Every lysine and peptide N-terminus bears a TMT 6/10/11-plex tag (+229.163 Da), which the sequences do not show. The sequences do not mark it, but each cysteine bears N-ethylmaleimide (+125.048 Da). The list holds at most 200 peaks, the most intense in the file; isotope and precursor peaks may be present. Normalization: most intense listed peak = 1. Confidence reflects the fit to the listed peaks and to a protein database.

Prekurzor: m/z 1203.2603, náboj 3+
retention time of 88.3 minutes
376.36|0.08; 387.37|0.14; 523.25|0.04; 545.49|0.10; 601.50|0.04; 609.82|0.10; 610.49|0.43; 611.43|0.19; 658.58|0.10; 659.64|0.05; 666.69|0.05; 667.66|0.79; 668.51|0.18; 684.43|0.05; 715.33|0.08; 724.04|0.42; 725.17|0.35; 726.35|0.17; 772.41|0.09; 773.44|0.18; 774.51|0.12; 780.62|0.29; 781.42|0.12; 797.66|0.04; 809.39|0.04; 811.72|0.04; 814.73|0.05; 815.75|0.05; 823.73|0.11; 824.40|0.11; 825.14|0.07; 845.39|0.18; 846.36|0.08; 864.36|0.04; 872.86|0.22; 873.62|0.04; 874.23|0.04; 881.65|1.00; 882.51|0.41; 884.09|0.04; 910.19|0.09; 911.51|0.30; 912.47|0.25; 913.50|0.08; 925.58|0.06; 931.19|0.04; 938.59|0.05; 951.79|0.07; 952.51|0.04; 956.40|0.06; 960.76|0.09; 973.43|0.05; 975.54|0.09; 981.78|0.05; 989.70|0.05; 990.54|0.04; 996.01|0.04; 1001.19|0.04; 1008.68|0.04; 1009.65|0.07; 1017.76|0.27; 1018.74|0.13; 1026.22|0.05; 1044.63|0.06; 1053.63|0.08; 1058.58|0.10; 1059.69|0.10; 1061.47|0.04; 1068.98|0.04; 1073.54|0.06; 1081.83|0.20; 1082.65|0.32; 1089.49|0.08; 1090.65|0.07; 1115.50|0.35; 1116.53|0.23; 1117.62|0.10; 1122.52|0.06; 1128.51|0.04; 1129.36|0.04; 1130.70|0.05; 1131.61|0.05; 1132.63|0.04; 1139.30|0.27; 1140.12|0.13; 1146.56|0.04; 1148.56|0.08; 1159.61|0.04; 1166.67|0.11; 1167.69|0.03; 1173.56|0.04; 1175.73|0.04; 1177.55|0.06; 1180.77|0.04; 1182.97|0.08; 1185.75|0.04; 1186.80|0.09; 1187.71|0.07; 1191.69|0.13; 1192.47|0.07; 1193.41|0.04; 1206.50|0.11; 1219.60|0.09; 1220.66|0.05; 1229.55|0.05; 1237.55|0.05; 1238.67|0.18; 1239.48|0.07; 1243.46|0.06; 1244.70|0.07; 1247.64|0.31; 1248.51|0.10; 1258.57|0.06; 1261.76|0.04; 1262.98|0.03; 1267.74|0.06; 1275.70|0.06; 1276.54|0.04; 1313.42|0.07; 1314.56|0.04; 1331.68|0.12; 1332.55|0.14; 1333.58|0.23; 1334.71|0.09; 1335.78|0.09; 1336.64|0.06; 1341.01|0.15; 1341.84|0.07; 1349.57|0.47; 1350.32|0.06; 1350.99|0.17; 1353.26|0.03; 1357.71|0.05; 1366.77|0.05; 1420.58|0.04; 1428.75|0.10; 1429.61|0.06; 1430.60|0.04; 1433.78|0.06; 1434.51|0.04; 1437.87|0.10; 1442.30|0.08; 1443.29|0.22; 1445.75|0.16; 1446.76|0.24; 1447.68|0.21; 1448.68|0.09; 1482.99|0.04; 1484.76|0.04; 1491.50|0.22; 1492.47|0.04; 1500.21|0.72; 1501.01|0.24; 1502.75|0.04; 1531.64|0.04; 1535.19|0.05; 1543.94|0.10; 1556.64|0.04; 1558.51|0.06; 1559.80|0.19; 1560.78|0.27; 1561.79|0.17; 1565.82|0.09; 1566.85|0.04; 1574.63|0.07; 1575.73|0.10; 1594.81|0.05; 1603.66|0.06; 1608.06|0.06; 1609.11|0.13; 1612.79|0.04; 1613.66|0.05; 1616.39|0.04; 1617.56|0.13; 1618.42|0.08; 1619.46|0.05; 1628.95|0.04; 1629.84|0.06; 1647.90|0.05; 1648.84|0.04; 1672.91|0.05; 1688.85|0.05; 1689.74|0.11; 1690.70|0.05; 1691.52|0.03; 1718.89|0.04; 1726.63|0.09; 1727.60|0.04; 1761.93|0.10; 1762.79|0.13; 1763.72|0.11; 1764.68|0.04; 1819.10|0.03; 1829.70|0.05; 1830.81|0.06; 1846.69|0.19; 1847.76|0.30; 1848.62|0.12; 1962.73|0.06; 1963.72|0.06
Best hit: KADMANEDLLSDGTNENESGFWDSFK
Match probability: 98%
Mods: only the fixed ones | Monoisotopic mass: 3606.7393 Da | Share of listed intensity explained: 38% | Bond coverage: 20 of 25 | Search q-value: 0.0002 | Precursor neutral mass: 3606.759 Da | Residues whose order the peaks leave open: K1-A2, M4-A5, S11-D12, E18-S19, W22-D23
Ion assignments: 376.36 y1, 387.37 b3++, 523.25 y2, 545.49 b6++, 609.82 b7++, 610.49 y3, 611.43 y3 isotope, 658.58 b2, 659.64 b2 isotope, 667.66 b8++, 724.04 b9++, 773.44 b3, 780.62 b10++, 881.65 b12++, 910.19 b13++, 911.51 y5, 960.76 b14++, 975.54 b5, 1017.76 b15++, 1058.58 y6, 1081.83 y17++ or b16++, 1089.49 b6, 1115.50 y7, 1116.53 y7 isotope, 1139.30 b17++, 1331.68 y9, 1333.58 b8, 1334.71 b8 isotope, 1349.57 b21++, 1428.75 b9-H2O or y10-NH3, 1445.75 y10, 1446.76 b9, 1447.68 b9 isotope, 1559.80 b10, 1574.63 y11, 1688.85 y12, 1761.93 b12, 1762.79 b12 isotope, 1846.69 y14

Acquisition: The sample was taken from Mus musculus. Digestion was done with trypsin. Recorded with CID fragmentation (instrument: LTQ Orbitrap Velos). The fragment scans are low resolution (about ±0.5 m/z).